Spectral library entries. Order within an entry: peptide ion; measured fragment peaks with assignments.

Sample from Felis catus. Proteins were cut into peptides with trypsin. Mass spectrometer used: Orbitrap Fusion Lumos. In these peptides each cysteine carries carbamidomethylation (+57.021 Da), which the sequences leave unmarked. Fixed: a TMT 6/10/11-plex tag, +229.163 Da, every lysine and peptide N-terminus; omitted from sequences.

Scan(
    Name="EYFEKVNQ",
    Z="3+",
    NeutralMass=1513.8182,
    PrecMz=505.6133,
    msms={102.054: (6, "imm. E"), 110.071: 6, 120.080: (20, "imm. F"), 136.075: (7, "imm. Y"), 147.076: (11, "y1"), 175.156: 4, 178.240: 5, 226.081: 4, 227.065: 5, 230.169: (70, "cleaved tag"), 244.092: (7, "y2-NH3"), 261.118: (9, "y2"), 330.270: 6, 359.211: (13, "b1"), 376.275: 52, 377.237: 4, 386.259: 10, 473.328: 6, 477.285: 5, 478.285: 5, 482.255: 4, 487.307: (65, "int(EK)"), 522.275: (22, "b2"), 564.327: 28, 569.320: (8, "b5-H2O²⁺"), 577.826: 7, 578.325: (100, "b5²⁺"), 613.862: 26, 618.399: 4, 627.858: (26, "b6²⁺"), 643.325: 4, 669.343: (13, "b3"), 670.884: 6, 684.880: (13, "b7²⁺"), 685.372: 9, 700.416: (5, "y4-NH3"), 798.383: (12, "b4"), 815.408: 5, 999.515: 6, 1000.531: 5}
)
Confidence: secure, 99%